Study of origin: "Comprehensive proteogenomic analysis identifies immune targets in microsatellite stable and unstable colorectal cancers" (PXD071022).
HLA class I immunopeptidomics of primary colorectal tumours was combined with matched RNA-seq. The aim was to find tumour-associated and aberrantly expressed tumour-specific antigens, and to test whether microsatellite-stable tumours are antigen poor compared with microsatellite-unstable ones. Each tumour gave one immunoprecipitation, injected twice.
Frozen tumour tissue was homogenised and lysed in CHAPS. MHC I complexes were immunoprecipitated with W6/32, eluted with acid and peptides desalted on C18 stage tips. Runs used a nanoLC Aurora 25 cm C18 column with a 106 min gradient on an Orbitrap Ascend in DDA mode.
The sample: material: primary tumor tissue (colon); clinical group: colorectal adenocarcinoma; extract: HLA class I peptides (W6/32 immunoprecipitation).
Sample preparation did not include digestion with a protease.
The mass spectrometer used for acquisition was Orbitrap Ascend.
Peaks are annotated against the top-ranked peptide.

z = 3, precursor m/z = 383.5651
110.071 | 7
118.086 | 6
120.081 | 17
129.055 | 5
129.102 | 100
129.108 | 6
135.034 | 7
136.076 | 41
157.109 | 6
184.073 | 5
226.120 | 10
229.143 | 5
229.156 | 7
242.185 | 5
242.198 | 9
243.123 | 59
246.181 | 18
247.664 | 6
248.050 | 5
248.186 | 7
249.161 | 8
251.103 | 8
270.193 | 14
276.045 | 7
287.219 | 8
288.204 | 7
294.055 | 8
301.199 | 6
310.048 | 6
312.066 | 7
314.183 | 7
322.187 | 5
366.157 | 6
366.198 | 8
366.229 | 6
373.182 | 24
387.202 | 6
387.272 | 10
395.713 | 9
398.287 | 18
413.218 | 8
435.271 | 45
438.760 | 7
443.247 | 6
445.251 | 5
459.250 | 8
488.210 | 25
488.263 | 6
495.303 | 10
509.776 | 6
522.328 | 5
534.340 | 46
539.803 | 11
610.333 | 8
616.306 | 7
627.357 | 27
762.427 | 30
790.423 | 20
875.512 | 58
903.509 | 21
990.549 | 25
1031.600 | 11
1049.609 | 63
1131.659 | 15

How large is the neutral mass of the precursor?
1147.673 Da, which is the difference m/z − 1.00728 multiplied by 3.

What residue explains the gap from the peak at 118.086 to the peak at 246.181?
Gap: 128.095 | Match: lysine (K) | Residue mass: 128.095

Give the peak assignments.
875.512,a(7)
136.076,imm. Y
762.427,a(6)
627.357,b(5)
903.509,b(7)
790.423,b(6)
246.181,y(2)
398.287,b(3)
270.193,b(2)
1031.600,b(8)
495.303,b(4)-NH3
395.713,b(6)^2
242.198,a(2)
610.333,b(5)-NH3
314.183,b(5)^2
229.156,y(2)-NH3
443.247,b(7)-H2O^2
118.086,y(1)
387.202,b(6)-NH3^2
247.664,b(4)-H2O^2
522.328,y(4)

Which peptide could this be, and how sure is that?
RLKNDYLKV
How sure: very strong
Another precursor seems to contribute: RTDDKVIRF (3+, m/z 383.88): y(2) 322.187, b(3) 373.182, y(3) 435.271, b(4) 488.210, y(4) 534.340, b(5) 616.306